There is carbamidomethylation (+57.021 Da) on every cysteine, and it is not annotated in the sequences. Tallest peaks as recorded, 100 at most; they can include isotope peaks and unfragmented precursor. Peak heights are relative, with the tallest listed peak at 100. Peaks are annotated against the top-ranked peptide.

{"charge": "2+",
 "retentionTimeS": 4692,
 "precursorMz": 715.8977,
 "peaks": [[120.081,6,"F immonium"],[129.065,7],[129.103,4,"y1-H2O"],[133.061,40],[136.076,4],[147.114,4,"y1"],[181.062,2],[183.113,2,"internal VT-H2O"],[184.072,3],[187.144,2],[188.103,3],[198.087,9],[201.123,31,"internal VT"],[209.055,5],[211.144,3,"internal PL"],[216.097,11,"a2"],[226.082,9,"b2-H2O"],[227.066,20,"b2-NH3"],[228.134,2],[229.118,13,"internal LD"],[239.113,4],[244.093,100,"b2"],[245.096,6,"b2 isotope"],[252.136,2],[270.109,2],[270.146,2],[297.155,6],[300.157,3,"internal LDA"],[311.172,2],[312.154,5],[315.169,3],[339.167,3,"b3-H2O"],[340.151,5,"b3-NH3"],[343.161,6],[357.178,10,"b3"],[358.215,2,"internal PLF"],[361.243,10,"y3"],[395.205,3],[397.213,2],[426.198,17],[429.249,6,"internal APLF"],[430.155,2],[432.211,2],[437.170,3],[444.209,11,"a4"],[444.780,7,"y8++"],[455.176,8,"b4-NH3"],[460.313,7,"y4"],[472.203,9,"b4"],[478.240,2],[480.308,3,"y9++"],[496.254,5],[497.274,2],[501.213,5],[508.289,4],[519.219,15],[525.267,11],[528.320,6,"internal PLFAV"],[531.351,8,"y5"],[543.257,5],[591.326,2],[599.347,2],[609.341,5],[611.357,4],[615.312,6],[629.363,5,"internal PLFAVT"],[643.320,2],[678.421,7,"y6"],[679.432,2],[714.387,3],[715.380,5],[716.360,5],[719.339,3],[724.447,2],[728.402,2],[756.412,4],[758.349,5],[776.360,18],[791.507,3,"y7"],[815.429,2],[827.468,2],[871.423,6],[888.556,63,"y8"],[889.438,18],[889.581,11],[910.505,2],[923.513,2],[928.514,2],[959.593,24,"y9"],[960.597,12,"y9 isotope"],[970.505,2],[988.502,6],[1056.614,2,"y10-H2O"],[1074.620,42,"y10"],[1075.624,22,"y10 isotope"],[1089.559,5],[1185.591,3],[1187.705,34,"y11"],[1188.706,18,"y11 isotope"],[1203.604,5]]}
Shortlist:
  DQLDAPLFAVTLK (99%)
Modified residues: none | Elemental formula: C66H107N15O20 | Monoisotopic mass: 1429.7817 Da | Precursor error: -0.6 ppm | Backbone bonds with an ion: 10 of 12 | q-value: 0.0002 | Source protein: Aspergillopepsin-1 (pepA, Q06902) | Residues: 224-236 | Organism: Aspergillus oryzae | Order not fixed by the main ion series: D1-Q2, T11-L12

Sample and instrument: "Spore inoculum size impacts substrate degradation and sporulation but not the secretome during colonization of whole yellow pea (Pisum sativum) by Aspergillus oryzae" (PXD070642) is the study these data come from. Species in the dataset: Lathyrus oleraceus and Aspergillus oryzae RIB40. Experimental condition: material: aqueous extract of colonized pea; time: 7 days; medium: whole yellow pea (solid-state fermentation). Enzymatic digestion was performed using trypsin. Data acquired on Orbitrap Exploris 480.